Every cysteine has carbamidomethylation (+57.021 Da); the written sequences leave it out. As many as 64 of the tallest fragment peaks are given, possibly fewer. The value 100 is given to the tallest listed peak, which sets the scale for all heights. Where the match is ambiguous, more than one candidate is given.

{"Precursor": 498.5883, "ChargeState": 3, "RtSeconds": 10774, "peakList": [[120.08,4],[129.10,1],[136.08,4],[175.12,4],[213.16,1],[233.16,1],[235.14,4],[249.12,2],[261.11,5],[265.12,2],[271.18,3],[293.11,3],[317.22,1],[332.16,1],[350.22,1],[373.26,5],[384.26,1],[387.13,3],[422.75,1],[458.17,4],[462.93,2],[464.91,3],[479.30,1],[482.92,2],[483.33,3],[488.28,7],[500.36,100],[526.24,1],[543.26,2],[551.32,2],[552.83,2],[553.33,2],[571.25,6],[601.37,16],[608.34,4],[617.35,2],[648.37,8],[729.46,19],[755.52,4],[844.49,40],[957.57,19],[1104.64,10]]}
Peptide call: CPEALFQPSFLGK, high
Modified residues: only the fixed ones
Precursor error: +3.1 ppm
Intensity explained: 10%
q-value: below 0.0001
Species: Toxoplasma gondii
Neutral mass: 1492.743 Da
Peaks accounted for: 317.22 = y3 | 551.32 = y5 | 648.37 = y6 | 387.13 = b3 | 458.17 = b4 | 571.25 = b5 | 129.10 = y1-18 | 543.26 = a5 | 120.08 = F immonium
Probable second peptide in the scan: VYEFLDKLDVVR, charge 3, m/z 499.28; its peaks: 175.12 = y1 | 373.26 = y3 | 488.28 = y4 | 601.37 = y5 | 729.46 = y6 | 844.49 = y7 | 957.57 = y8 | 1104.64 = y9

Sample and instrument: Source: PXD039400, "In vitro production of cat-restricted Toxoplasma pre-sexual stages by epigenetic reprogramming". Species listed for the study: Homo sapiens and Toxoplasma gondii RH. Conditions of this sample: strain: RH AP2XII-1 mAID / AP2XI-2 mAID; material: infected human foreskin fibroblast cells; genotype: AP2XII-1 and AP2XI-2 conditional double knockdown (auxin-inducible degron); treatment: indole-3-acetic acid (AP2 depletion); time: 48 h; medium: DMEM with 10% fetal bovine serum. The digestion used trypsin. The measurements were made on Q Exactive HF.